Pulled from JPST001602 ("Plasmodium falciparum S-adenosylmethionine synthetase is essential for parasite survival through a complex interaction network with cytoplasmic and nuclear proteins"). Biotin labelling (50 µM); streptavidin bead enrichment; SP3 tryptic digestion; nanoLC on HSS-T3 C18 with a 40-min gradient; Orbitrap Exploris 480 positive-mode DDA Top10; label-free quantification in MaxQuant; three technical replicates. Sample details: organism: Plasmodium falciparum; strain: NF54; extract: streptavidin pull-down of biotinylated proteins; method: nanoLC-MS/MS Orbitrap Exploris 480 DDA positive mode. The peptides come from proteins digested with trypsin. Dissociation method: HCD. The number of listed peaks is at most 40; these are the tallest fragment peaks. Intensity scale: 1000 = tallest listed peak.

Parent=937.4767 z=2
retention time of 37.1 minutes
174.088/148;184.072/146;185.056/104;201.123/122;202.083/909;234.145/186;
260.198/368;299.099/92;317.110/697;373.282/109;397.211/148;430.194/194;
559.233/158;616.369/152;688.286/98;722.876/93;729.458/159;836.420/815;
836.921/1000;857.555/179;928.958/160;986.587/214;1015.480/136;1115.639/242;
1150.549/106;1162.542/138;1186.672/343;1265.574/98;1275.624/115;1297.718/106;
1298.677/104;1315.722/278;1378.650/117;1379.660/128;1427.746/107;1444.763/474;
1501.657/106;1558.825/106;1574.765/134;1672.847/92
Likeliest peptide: NSDIEEAEEKLNEILK
Certainty: very strong
Elemental formula: C79H132N20O32
Calculated mass: 1872.9317 Da
Bond coverage: 12 of 15
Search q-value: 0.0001
Neutral mass: 1872.939 Da
Fragment annotation:
174.088/148 a2;184.072/146 b2-H2O;185.056/104 b2-NH3;201.123/122 unassigned;202.083/909 b2;234.145/186 unassigned;
260.198/368 y2;299.099/92 b3-H2O;317.110/697 b3;373.282/109 y3;397.211/148 unassigned;430.194/194 b4;
559.233/158 b5;616.369/152 y5;688.286/98 b6;722.876/93 y12++;729.458/159 y6;836.420/815 unassigned;
836.921/1000 y14++;857.555/179 y7;928.958/160 precursor-NH3++;986.587/214 y8;1015.480/136 unassigned;1115.639/242 y9;
1150.549/106 unassigned;1162.542/138 unassigned;1186.672/343 y10;1265.574/98 unassigned;1275.624/115 unassigned;1297.718/106 y11-H2O;
1298.677/104 y11-NH3;1315.722/278 y11;1378.650/117 unassigned;1379.660/128 unassigned;1427.746/107 y12-NH3;1444.763/474 y12;
1501.657/106 b13;1558.825/106 unassigned;1574.765/134 unassigned;1672.847/92 y14